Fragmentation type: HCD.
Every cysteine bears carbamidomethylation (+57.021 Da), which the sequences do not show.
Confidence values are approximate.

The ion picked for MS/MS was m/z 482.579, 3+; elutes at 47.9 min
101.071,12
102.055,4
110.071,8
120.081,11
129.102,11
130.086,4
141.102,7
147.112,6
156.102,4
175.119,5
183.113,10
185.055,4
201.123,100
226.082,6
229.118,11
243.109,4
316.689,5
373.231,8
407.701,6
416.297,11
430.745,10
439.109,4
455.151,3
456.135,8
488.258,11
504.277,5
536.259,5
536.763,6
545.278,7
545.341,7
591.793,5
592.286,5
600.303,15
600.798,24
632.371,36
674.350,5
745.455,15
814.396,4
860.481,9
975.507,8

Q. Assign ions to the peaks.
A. 147.112 = y1; 416.297 = y3; 545.341 = y4; 632.371 = y5; 316.689 = y5^2; 745.455 = y6; 373.231 = y6^2; 860.481 = y7; 430.745 = y7^2; 975.507 = y8; 488.258 = y8^2; 545.278 = y9^2; 229.118 = b2; 129.102 = y1-H2O; 130.086 = y1-NH3; 536.763 = y9-NH3^2; 600.303 = y10-H2O^2; 600.798 = y10-NH3^2; 201.123 = a2; 243.109 = QN internal; 101.071 = imm(Q); 102.055 = imm(E)

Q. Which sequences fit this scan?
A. DLQNN[Deamidated]DISELRK
Estimated confidence: 98%

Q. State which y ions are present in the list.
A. y1, y3, y4, y5, y6, y7, y8 and y9.

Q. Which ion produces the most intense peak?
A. It is a2 at m/z 201.123: the first 2 residues (DL), charge 1+, minus CO.

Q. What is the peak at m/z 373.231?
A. You are looking at y6^2 at m/z 373.231, which corresponds to the last 6 residues (ISELRK), charge 2+.